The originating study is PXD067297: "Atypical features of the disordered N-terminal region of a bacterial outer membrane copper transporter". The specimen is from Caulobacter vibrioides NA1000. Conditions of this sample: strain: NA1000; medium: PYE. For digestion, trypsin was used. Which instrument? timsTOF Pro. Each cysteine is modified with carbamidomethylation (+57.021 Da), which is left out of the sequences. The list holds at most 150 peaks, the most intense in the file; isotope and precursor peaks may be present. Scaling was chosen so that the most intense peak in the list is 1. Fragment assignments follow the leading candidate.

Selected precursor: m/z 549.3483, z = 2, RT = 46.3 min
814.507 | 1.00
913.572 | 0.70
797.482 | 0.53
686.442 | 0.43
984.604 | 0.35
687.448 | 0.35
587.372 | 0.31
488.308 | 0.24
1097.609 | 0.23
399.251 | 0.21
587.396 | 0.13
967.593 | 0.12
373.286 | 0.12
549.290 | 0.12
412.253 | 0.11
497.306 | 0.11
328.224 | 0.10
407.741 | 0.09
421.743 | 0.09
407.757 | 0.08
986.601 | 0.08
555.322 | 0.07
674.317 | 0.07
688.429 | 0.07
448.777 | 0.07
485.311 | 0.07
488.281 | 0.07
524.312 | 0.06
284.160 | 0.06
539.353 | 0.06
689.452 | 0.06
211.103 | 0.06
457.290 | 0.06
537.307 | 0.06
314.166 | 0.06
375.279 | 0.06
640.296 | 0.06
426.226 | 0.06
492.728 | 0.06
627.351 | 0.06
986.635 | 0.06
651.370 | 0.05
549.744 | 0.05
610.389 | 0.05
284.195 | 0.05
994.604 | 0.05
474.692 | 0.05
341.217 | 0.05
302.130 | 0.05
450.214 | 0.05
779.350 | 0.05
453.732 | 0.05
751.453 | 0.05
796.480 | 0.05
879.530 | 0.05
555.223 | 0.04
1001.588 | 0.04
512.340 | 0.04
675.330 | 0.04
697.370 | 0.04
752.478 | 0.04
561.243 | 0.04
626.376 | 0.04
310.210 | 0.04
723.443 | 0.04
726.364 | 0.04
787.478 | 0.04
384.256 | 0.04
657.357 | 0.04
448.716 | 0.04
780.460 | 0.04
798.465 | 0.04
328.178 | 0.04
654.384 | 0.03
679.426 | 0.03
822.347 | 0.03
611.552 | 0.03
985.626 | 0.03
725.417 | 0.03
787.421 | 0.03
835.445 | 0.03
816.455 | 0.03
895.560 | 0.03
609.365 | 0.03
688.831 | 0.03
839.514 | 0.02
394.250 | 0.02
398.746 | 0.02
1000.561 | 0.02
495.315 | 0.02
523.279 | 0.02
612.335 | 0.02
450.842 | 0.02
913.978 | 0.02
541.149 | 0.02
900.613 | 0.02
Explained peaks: 373.286 (y3), 488.308 (y4), 587.372 (y5), 686.442 (y6), 814.507 (y7), 407.757 (y7^2+), 913.572 (y8), 457.290 (y8^2+), 984.604 (y9), 284.195 (b3), 412.253 (b4), 610.389 (b6), 725.417 (b7), 796.480 (y7-H2O), 797.482 (y7-NH3), 398.746 (y7-H2O^2+), 895.560 (y8-H2O), 448.777 (y8-NH3^2+), 967.593 (y9-NH3), 394.250 (b4-H2O), 687.448 (y6 M+1)
Shortlist:
1. IAVQVVDILK (99%)
Chemical formula: C51H92N12O14
Theoretical neutral mass: 1096.6856 Da
Backbone bonds with an ion: 7 of 9
Taxon: Caulobacter vibrioides
Termini: one end was not made by the enzyme